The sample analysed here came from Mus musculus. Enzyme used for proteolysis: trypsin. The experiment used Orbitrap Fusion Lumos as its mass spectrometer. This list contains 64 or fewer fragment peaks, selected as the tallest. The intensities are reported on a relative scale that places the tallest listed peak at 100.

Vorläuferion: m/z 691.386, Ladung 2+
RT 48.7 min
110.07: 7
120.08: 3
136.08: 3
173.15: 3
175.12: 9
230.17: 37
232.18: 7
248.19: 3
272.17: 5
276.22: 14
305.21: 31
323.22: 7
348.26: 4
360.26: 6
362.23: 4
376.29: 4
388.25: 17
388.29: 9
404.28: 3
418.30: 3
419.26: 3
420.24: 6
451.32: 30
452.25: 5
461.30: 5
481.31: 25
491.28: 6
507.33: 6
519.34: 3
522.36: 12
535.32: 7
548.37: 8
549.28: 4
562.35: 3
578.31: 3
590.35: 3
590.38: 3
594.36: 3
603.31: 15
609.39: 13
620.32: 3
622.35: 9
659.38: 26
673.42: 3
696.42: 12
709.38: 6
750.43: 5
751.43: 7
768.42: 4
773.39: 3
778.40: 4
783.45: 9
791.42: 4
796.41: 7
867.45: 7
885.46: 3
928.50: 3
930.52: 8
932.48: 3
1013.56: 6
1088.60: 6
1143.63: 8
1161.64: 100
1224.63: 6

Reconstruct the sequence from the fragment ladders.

Precursor m/z 691.386, charge 2+, neutral mass 1380.757 Da.

For the y series, read from the C-terminus and start from water plus a proton (19.018):
y1 451.32: +432.30 = K(+304.21)
y2 522.36: +71.04 = A
y3 609.39: +87.03 = S
y4 696.42: +87.03 = S
y5 783.45: +87.03 = S
y6 930.52: +147.07 = F
From the final y ion to the whole peptide (MH+): 451.24 = M(+15.99) with the terminal +304.21

The match is the peptide [TMTpro]-M[Oxidation]FSSSAK[TMTpro]. Its calculated mass is 1380.757 Da.

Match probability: 99%
Matched peaks: 451.32 is y(1); 522.36 is y(2); 609.39 is y(3); 696.42 is y(4); 783.45 is y(5); 930.52 is y(6); 452.25 is b(1); 535.32 is b(2)-CH4SO; 622.35 is b(3)-CH4SO; 709.38 is b(4)-CH4SO; 796.41 is b(5)-CH4SO; 867.45 is b(6)-CH4SO; 659.38 is precursor-CH4SO²⁺; 120.08 is Imm-F; 305.21 is intact tag